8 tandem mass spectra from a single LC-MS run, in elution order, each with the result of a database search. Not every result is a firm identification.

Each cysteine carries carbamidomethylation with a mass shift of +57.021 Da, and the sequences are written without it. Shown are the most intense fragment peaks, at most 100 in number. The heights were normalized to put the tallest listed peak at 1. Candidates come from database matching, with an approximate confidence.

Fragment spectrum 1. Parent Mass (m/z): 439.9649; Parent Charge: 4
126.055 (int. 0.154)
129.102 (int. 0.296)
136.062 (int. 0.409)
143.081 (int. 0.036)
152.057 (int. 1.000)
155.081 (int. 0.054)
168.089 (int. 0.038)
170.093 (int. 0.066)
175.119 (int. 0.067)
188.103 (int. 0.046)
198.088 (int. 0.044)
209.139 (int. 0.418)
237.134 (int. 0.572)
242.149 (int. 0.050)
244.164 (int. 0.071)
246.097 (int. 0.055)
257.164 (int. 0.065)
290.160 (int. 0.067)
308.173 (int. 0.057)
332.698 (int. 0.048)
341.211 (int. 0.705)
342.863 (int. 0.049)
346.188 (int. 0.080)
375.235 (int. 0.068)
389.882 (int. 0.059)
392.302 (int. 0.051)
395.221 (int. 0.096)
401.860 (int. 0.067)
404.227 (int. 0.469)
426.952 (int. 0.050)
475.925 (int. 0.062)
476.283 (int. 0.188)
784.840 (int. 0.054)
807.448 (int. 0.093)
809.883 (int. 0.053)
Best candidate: QS[+79.9663]PGSTSPKPPHTLSR (possible) or QSPGSTS[+79.9663]PKPPHTLSR (unlikely) or QSPGS[+79.9663]TSPKPPHTLSR (unlikely)
Same sequence; the site is what is uncertain.
Protein match: Ribosomal RNA-processing protein 8 (RRP8, O43159)
Measured neutral mass: 1755.830 Da
Ions assigned, taking the likeliest candidate:
  175.119 y1
  375.235 y3
  476.283 y4
  807.448 y7
  404.227 y7^2+
  395.221 y7-18^2+
  198.088 b2-98

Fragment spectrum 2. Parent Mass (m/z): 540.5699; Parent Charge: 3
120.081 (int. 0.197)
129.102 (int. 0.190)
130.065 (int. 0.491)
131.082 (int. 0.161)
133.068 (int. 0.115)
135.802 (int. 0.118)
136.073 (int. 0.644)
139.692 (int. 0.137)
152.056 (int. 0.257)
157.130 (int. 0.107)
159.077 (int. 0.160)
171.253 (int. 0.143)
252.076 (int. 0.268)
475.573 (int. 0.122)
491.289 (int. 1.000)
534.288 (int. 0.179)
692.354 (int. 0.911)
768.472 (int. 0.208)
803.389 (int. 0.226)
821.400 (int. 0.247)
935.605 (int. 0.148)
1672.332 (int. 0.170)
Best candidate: SASSS[+79.9663]WLEGTSTQAK (unlikely) or SASS[+79.9663]SWLEGTSTQAK (unlikely) or SAS[+79.9663]SSWLEGTSTQAK (unlikely)
Same sequence; the site is what is uncertain.
Protein match: Protein phosphatase 1 regulatory subunit 12C (PPP1R12C, Q9BZL4)
Measured neutral mass: 1618.688 Da
Ions assigned, taking the likeliest candidate:
  534.288 y5
  692.354 y7
  821.400 y8
  159.077 b2
  129.102 y1-18
  803.389 y8-18
  131.082 a2

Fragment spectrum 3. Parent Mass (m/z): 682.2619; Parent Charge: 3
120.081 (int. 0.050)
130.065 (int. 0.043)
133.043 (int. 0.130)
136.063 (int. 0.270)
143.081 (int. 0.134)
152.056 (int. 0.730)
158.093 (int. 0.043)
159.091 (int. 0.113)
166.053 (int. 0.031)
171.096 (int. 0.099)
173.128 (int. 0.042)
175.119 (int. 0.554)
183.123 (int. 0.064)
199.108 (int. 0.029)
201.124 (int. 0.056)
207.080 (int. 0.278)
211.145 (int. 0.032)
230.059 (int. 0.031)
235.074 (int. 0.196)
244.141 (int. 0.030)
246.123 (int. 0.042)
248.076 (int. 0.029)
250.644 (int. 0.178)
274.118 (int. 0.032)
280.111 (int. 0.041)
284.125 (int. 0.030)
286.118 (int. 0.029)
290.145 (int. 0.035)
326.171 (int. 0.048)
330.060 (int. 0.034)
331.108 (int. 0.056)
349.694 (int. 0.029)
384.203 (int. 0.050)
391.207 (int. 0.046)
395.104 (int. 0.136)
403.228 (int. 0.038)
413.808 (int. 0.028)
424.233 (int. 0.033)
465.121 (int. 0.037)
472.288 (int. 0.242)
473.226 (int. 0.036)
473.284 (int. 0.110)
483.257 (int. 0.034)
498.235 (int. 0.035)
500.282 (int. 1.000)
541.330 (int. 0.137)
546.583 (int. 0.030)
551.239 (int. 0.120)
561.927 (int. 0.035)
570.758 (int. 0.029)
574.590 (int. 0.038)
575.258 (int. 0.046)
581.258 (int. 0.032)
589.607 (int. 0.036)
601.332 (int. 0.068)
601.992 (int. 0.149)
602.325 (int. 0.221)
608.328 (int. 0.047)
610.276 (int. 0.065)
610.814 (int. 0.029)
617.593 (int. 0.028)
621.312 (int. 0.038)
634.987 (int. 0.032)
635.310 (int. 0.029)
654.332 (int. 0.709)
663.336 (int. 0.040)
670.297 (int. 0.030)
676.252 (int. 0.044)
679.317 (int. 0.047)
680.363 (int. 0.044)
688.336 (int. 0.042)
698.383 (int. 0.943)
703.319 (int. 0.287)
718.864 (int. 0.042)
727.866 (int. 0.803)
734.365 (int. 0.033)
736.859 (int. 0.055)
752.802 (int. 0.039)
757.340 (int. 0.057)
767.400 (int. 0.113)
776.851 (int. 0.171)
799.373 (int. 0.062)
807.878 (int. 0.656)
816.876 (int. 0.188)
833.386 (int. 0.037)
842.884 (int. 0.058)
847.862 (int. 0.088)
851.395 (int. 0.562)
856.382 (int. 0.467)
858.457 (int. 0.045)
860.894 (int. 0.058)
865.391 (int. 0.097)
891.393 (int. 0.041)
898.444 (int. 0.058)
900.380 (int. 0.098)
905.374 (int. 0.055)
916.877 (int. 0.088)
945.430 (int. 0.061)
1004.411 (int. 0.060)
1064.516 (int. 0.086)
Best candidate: M[+15.9949]SCFSRPS[+79.9663]MS[+79.9663]PTPLDR (likely) or M[+15.9949]SCFS[+79.9663]RPSMS[+79.9663]PTPLDR (unlikely)
Same sequence; the site is what is uncertain.
Protein match: Serine/arginine repetitive matrix protein 2 (SRRM2, Q9UQ35)
Measured neutral mass: 2043.764 Da
Ions assigned, taking the likeliest candidate:
  175.119 y1
  290.145 y2
  403.228 y3
  500.282 y4
  250.644 y4^2+
  601.332 y5
  698.383 y6
  349.694 y6^2+
  235.074 b2
  395.104 b3
  158.093 y1-17
  483.257 y4-17
  767.400 y7-98
  384.203 y7-98^2+
  898.444 y8-98
  703.319 y12-98^2+
  776.851 y13-98^2+
  900.380 y15-98^2+
  331.108 b3-64
  207.080 a2
  676.252 precursor-18^3+
  326.171 PLD internal
  391.207 FSR internal
  551.239 CFSR internal
  120.081 imm(F)
  133.043 imm(C(cam))

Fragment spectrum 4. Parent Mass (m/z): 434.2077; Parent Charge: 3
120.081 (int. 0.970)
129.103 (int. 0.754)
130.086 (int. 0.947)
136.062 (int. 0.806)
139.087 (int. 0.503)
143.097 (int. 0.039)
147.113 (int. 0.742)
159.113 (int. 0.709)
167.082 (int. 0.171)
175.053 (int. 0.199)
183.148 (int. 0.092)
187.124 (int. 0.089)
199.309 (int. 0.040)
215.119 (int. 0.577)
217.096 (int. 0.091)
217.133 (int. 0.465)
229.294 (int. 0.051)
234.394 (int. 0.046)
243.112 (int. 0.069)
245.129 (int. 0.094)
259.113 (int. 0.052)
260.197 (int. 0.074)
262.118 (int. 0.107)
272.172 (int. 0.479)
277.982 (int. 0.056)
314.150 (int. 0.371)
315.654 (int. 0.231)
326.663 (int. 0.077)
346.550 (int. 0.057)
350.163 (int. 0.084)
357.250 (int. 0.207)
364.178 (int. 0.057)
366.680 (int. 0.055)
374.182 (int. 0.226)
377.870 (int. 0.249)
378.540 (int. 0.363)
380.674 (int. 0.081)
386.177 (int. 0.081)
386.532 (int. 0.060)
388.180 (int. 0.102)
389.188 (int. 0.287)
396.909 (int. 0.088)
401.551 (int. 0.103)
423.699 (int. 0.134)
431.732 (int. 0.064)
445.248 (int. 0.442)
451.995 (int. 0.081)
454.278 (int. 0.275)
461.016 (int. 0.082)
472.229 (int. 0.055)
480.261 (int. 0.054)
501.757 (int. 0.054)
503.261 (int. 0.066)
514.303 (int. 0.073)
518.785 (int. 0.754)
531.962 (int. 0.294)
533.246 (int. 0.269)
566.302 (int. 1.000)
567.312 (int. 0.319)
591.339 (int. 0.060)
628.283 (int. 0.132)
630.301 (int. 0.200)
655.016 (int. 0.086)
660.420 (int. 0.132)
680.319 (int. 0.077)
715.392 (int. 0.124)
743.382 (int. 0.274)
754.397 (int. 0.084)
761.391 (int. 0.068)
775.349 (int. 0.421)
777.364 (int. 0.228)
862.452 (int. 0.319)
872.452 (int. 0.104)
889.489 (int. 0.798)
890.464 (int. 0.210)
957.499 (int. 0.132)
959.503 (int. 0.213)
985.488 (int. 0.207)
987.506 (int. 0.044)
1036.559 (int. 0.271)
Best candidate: S[+79.9663]PFNDRFPLK (confident)
Mass error: -0.0 ppm
Bonds covered: 7 of 9
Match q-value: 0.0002
Protein match: Pre-mRNA cleavage complex 2 protein Pcf11 (PCF11, O94913)
Measured neutral mass: 1299.601 Da
Ions assigned:
  147.113 y1
  260.197 y2
  357.250 y3
  660.420 y5
  889.489 y7
  445.248 y7^2+
  1036.559 y8
  518.785 y8^2+
  567.312 y9^2+
  378.540 y9^3+
  129.103 y1-18
  130.086 y1-17
  167.082 b2-98
  314.150 b3-98
  350.163 b6-98^2+
  423.699 b7-98^2+
  472.229 b8-98^2+
  401.551 precursor-98^3+
  386.177 NDR internal
  533.246 FNDR internal
  630.301 PFNDR internal
  777.364 PFNDRF internal
  120.081 imm(F)

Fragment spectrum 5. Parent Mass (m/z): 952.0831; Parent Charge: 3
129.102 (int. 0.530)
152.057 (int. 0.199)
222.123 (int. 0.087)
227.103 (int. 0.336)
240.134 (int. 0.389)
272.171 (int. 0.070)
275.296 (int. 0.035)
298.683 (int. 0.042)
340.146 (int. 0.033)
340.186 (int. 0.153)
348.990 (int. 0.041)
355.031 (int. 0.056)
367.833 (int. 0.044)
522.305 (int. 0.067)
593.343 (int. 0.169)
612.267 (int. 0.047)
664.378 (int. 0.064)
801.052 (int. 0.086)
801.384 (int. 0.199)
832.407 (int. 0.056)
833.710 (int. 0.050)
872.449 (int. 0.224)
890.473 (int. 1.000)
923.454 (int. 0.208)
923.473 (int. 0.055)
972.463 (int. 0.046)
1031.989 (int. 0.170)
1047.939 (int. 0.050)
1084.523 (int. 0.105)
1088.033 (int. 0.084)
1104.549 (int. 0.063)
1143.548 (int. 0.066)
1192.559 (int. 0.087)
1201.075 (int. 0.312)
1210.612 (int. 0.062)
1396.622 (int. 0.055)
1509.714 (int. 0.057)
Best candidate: EKPELSEPSHLNGPS[+79.9663]S[+79.9663]DPEAAFLSR (unlikely) or EKPELSEPS[+79.9663]HLNGPSS[+79.9663]DPEAAFLSR (unlikely) or EKPELSEPS[+79.9663]HLNGPS[+79.9663]SDPEAAFLSR (unlikely) or EKPELS[+79.9663]EPSHLNGPSS[+79.9663]DPEAAFLSR (unlikely)
Same sequence; the site is what is uncertain.
Measured neutral mass: 2853.227 Da
Ions assigned, taking the likeliest candidate:
  522.305 y4
  593.343 y5
  664.378 y6
  890.473 y8
  872.449 y8-18
  240.134 b2-18
  340.186 PEL internal

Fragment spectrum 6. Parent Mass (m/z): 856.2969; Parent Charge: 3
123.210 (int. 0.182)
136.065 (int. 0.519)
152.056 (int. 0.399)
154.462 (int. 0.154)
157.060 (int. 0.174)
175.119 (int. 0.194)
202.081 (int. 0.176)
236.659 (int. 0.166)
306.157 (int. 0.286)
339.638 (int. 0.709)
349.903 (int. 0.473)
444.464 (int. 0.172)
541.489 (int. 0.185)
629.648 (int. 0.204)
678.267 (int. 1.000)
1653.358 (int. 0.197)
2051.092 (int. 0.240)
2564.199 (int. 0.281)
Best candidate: SNS[+79.9663]SYLGSDEMGS[+79.9663]GDELPCDMR (unlikely) or SNSS[+79.9663]YLGSDEMGS[+79.9663]GDELPCDMR (unlikely) or SNSSYLGS[+79.9663]DEMGS[+79.9663]GDELPCDMR (unlikely) or SNSSY[+79.9663]LGSDEMGS[+79.9663]GDELPCDMR (unlikely)
Same sequence; the site is what is uncertain.
Measured neutral mass: 2565.869 Da
Ions assigned, taking the likeliest candidate:
  175.119 y1
  306.157 y2
  678.267 y5
  339.638 y5^2+
  202.081 b2

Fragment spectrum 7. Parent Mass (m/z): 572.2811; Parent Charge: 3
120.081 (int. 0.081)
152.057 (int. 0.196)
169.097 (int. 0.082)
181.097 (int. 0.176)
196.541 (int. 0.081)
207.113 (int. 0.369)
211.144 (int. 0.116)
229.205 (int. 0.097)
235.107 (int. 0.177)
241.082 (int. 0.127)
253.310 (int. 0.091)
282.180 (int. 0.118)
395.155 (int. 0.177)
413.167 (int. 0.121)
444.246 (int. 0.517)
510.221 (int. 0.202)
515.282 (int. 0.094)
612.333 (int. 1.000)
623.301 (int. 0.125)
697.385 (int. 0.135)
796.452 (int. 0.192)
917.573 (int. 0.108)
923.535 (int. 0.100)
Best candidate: [+42.0106]-S[+79.9663]ETAPLAPTIPAPAEK (probable) or [+42.0106]-SET[+79.9663]APLAPTIPAPAEK (unlikely)
Same sequence; the site is what is uncertain.
Mass error: -0.7 ppm
Bonds covered: 4 of 15
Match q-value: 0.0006
Protein match: Histone H1.3 (H1-3, P16402)
Measured neutral mass: 1713.821 Da
Ions assigned, taking the likeliest candidate:
  444.246 y4
  515.282 y5
  612.333 y6
  923.535 y9
  241.082 b2-98
  413.167 b4-98
  510.221 b5-98
  623.301 b6-98
  169.097 AP internal
  211.144 PL internal
  282.180 APL internal

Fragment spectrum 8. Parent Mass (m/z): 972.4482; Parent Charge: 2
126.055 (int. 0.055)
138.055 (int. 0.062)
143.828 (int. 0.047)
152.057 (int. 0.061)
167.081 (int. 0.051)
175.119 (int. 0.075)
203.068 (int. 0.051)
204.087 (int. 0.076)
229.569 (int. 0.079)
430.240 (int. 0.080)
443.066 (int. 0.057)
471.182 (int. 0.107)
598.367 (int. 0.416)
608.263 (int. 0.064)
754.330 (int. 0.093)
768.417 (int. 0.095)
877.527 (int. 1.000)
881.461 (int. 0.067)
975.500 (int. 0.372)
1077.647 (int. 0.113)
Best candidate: SDS[+79.9663]QASLTVPLS[+79.9663]PQVVR (possible) or SDSQAS[+79.9663]LTVPLS[+79.9663]PQVVR (unlikely) or S[+79.9663]DSQASLTVPLS[+79.9663]PQVVR (unlikely)
Same sequence; the site is what is uncertain.
Protein match: Guanine nucleotide exchange protein SMCR8 (SMCR8, Q8TEV9)
Measured neutral mass: 1942.882 Da
Ions assigned, taking the likeliest candidate:
  175.119 y1
  598.367 y5
  975.500 y8
  203.068 b2
  877.527 y8-98
  1077.647 y10-98
  471.182 b5-98

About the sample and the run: Derived from Homo sapiens. Recorded for this sample: strain: Nalm-6; material: leukaemia cells isolated from co-culture; health: acute lymphoblastic leukaemia; medium: RPMI 1640 with 10% FBS; extract: phosphopeptides (TiO2 enrichment). The protease here was trypsin. What were the spectra measured on? Q Exactive.